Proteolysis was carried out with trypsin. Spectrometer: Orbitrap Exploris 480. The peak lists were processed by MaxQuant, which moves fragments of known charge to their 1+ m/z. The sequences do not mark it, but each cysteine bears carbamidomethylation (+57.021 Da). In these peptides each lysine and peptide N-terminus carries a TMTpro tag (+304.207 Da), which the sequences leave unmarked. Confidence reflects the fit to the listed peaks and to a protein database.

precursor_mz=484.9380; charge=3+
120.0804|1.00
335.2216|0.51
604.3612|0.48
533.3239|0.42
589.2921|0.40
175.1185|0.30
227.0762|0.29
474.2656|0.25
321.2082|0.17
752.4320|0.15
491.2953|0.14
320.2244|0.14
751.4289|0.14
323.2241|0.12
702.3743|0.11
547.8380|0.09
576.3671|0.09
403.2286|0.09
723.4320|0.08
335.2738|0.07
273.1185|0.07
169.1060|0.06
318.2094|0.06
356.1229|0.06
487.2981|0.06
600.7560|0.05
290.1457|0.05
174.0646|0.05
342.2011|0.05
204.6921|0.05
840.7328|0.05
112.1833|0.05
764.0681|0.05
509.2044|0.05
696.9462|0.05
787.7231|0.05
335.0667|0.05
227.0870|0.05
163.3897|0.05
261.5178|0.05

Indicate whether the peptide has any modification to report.
No.

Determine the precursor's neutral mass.
(m/z − 1.00728) × 3 = 1451.792 Da.

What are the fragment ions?
imm(F) = 120.0804, b3 = 604.3612, b2 = 533.3239, y5 = 589.2921, y1 = 175.1185, y4 = 474.2656, b4 = 751.4289, y6 = 702.3743, a3 = 576.3671, y3 = 403.2286, a4 = 723.4320, y2-NH3 = 273.1185, y2 = 290.1457

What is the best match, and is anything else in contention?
{"LDAFLDAIDR": "99%"}

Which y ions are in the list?
y1, y2, y3, y4, y5 and y6.

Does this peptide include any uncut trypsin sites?
There are none.

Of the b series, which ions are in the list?
b2, b3 and b4.